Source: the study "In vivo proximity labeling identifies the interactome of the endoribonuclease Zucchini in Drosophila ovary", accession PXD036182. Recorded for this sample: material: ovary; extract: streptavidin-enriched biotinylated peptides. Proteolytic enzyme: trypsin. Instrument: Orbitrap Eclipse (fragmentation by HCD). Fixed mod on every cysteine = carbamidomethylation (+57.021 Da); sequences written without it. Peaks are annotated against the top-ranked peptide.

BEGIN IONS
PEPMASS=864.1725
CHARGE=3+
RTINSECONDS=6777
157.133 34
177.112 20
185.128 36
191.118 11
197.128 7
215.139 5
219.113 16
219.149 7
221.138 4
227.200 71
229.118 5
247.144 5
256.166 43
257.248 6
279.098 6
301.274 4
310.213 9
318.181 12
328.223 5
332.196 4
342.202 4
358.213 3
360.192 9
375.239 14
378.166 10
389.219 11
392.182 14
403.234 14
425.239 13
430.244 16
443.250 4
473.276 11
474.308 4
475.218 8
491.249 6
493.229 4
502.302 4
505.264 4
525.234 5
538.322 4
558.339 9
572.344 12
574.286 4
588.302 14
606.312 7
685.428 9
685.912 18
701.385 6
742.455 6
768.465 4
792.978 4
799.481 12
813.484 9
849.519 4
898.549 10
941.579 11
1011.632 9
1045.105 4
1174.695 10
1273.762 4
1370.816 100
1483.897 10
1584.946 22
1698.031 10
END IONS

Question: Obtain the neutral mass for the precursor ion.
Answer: 2589.496 Da, which is the difference m/z − 1.00728 multiplied by 3.

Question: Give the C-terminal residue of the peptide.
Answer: Lysine, K.

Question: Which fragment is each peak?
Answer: 430.24: y3 +PWK, 558.34: y4 +K, 799.48: y6 +LQ, 898.55: y7 +V, 1011.63: y8 +L, 1174.70: y9 +Y, 1273.76: y10 +V, 1370.82: y11 +P, 685.91: y11++, 1483.90: y12 +L, 742.46: y12++, 1584.95: y13 +T, 792.98: y13++, 1698.03: y14 +I, 849.52: y14++, 1045.11: y17++ +YDI, 185.13: b2 +AI, 256.17: b3 +A, 403.23: b4 +F, 502.30: b5 +V, 157.13: a2, 375.24: a4, 474.31: a5, 191.12: internal-AF-CO, 197.13: internal-PV, 215.14: internal-IT, 219.11: internal-AF, 219.15: internal-FV-CO, 229.12: internal-DI, 247.14: internal-FV, 279.10: internal-YD, 310.21: internal-LPV, 318.18: internal-AFV, 328.22: internal-IIT, 332.20: internal-IAF, 342.20: internal-DII, 360.19: internal-PVY, 378.17: internal-VYD, 392.18: internal-YDI, 443.25: internal-DIIT, 473.28: internal-LPVY, 491.25: internal-VYDI, 505.26: internal-YDII, 525.23: internal-FVYD, 572.34: internal-PVYLV, 685.43: internal-PVYLVL

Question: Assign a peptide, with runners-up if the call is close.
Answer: AIAFVYDIITLPVYLVLQKPWK
Probability correct: 99%
Competing matches: none found

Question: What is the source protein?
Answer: long-chain-fatty-acid--CoA ligase (Acsl, A0A0B4KFE4), residues 15 to 36; number of other genes with the same peptide: 1.

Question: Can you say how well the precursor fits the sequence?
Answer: -0.7 ppm, based on a calculated m/z of 864.1731.

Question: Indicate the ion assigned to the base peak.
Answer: The ion y11 accounts for m/z 1370.816: the last 11 residues (PVYLVLQKPWK), charge 1+.

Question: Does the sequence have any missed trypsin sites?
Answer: No missed cleavages.